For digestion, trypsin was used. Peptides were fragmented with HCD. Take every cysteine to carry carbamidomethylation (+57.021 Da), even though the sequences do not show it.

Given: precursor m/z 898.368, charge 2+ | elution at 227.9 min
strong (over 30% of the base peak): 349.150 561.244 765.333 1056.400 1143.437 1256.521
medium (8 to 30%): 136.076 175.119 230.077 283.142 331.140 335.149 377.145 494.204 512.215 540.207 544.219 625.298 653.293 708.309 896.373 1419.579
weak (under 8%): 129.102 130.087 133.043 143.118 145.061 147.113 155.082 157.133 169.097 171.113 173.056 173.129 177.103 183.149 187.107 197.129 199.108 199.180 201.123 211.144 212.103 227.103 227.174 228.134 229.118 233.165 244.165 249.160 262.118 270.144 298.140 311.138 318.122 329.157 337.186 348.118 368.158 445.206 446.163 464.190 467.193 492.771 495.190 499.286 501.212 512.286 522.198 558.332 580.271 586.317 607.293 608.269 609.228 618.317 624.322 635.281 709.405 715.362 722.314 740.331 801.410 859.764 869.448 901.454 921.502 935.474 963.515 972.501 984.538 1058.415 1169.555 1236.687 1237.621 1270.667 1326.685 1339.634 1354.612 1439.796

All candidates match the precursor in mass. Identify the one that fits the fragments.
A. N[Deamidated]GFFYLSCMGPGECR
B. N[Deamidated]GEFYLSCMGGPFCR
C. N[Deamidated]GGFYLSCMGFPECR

Candidate C. b and y ions with a match: 5 for A, 3 for B and 17 for C.

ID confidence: confident
Matched peaks:
  133.043 immonium C(cam)
  136.076 immonium Y
  145.061 a(2)
  173.056 b(2)
  173.129 int(LS-CO)
  175.119 y(1)
  199.108 int(PE-CO)
  201.123 int(LS)
  227.103 int(PE)
  230.077 b(3)
  262.118 int(GGF)
  283.142 int(FY-CO)
  311.138 int(FY)
  318.122 y(2)-NH3
  335.149 y(2)
  349.150 a(4)
  368.158 int(GFY)
  377.145 b(4)
  464.190 y(3)
  512.215 a(5)
  522.198 b(5)-H2O
  540.207 b(5)
  544.219 y(4)-NH3
  561.244 y(4)
  625.298 a(6)
  635.281 b(6)-H2O
  653.293 b(6)
  708.309 y(5)
  722.314 b(7)-H2O
  740.331 b(7)
  765.333 y(6)
  896.373 y(7)
  1056.400 y(8)
  1143.437 y(9)
  1256.521 y(10)
  1419.579 y(11)